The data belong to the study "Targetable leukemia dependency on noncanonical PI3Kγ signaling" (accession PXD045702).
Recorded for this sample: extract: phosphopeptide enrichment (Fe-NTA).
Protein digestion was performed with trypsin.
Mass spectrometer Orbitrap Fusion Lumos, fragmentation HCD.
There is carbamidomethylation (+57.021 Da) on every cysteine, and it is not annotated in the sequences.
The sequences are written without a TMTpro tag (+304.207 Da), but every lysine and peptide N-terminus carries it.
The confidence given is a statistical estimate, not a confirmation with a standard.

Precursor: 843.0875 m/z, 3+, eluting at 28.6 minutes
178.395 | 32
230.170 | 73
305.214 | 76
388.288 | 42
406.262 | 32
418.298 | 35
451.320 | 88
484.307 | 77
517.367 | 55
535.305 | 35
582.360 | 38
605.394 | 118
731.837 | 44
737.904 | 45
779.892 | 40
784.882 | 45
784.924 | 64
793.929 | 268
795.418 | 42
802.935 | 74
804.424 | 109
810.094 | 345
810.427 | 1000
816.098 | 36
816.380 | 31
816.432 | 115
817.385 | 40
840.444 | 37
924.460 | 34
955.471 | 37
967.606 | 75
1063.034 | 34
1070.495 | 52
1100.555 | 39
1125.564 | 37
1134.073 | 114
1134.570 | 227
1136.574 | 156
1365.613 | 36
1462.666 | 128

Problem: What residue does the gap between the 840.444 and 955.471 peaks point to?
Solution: Delta = 115.027; match: aspartate (D) (residue mass 115.027).

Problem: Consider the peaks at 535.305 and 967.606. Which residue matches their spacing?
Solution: Taking the difference yields 432.301, in agreement with lysine (K) with a TMTpro tag, residue mass 432.302.

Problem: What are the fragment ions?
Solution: 451.320 -> y1+, 582.360 -> y2+, 840.444 -> y4+, 955.471 -> y5+, 1070.495 -> y6+, 406.262 -> b1+, 535.305 -> b2+, 967.606 -> b3+, 484.307 -> b3++, 1365.613 -> y9-H3PO4+, 1462.666 -> y10-H3PO4+, 731.837 -> y10-H3PO4++, 737.904 -> b8-H3PO4++, 795.418 -> b9-H3PO4++, 924.460 -> b11-H3PO4++, 810.427 -> precursor-H3PO4+++, 305.214 -> tag ion

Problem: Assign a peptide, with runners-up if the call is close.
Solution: TEKPPES[Phospho]DDEEMK
Assignment confidence: 99%

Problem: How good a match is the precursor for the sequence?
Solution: The computed m/z is 843.0867; the error is therefore +1.0 ppm.

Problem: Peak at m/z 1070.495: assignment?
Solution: m/z 1070.495 is labelled y6+, which refers to the last 6 residues (DDEEMK), charge 1+.

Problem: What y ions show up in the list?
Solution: y1, y2, y4, y5 and y6.

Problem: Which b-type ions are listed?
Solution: b1, b2 and b3.